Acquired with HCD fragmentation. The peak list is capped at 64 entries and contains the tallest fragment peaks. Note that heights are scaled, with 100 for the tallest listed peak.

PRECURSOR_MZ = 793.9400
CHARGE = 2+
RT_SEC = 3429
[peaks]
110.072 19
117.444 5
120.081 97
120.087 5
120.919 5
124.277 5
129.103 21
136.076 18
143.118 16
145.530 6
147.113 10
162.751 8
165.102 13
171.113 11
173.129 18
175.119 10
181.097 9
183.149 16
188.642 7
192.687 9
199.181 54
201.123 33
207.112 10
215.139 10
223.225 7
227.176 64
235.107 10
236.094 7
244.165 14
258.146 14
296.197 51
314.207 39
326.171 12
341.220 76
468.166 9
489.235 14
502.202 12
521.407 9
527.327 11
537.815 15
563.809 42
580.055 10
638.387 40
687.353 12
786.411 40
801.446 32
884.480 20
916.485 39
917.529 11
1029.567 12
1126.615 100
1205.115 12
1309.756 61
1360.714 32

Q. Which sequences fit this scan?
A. ILSFPLDYPLSPPK
Estimated probability: 90%

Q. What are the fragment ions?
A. 120.081 [Imm-F], 129.103 [y1-H2O], 136.076 [Imm-Y], 147.113 [y1], 173.129 [internal LS-CO], 199.181 [a2], 201.123 [internal LS], 207.112 [internal SF-CO], 227.176 [b2], 235.107 [internal SF], 244.165 [y2], 296.197 [b3-H2O], 314.207 [b3], 326.171 [internal PLD], 341.220 [y3], 489.235 [internal PLDY], 563.809 [y10 2+], 638.387 [y6], 801.446 [y7], 916.485 [y8], 1029.567 [y9], 1126.615 [y10], 1360.714 [y12]

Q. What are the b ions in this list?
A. b2 and b3.

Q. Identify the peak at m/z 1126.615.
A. The identity of the m/z 1126.615 peak is y10: the last 10 residues (PLDYPLSPPK), charge 1+.

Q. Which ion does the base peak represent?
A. At m/z 1126.615 the ion is y10, which denotes the last 10 residues (PLDYPLSPPK), charge 1+.